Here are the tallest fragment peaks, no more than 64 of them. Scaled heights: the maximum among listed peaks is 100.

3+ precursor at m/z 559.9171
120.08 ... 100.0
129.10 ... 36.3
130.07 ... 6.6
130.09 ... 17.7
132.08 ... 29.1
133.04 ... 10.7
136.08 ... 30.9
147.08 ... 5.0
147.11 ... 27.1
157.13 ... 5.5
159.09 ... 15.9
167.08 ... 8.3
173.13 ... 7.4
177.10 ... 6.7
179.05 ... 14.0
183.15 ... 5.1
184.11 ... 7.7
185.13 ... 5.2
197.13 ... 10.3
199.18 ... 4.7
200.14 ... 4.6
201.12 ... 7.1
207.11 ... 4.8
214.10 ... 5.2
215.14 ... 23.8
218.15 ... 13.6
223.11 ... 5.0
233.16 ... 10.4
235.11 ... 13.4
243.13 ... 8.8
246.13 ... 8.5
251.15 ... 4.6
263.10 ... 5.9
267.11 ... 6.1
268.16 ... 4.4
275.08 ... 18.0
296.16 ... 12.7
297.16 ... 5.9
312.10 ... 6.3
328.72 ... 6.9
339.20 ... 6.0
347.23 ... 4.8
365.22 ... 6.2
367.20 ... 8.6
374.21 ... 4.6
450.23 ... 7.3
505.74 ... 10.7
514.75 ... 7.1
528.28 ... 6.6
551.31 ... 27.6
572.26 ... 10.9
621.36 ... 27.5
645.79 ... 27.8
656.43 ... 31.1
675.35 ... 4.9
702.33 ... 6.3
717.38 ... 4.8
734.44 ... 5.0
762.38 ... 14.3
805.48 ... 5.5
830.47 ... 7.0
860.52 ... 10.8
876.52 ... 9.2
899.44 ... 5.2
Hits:
* NC[Carbamidomethyl]IFDEHSFYFAK (secure, 99%)
Modifications: carbamidomethylation on C2
Theoretical neutral mass: 1676.7293 Da
Matched intensity: 51%
Backbone bonds with an ion: 11 of 12
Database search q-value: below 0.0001
Protein: Purine nucleoside phosphorylase (NEMVEDRAFT_v1g120633, A7SJJ1)
Residues: 59-71
Measured neutral mass: 1676.729 Da
Ions assigned: immonium F (120.08), y1-18 (129.10), y1-17 (130.09), immonium C(cam) (133.04), immonium Y (136.08), y1 (147.11), y2-18 (200.14), y2-17 (201.12), internal SF-28 (207.11), y2 (218.15), internal SF (235.11), internal FD (263.10), internal EH (267.11), b2 (275.08), y3 (365.22), y7^2+ (450.23), y8-18^2+ (505.74), y8^2+ (514.75), y4 (528.28), y9^2+ (572.26), y10^2+ (645.79), y5 (675.35), y11^2+ (702.33), y6 (762.38), y7 (899.44)

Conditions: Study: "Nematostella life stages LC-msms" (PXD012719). Species of origin: Nematostella vectensis. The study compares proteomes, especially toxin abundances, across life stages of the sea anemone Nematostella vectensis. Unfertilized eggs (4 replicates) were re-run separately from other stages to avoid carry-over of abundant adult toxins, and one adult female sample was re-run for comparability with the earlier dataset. The protease here was trypsin. Acquired on Q Exactive with HCD.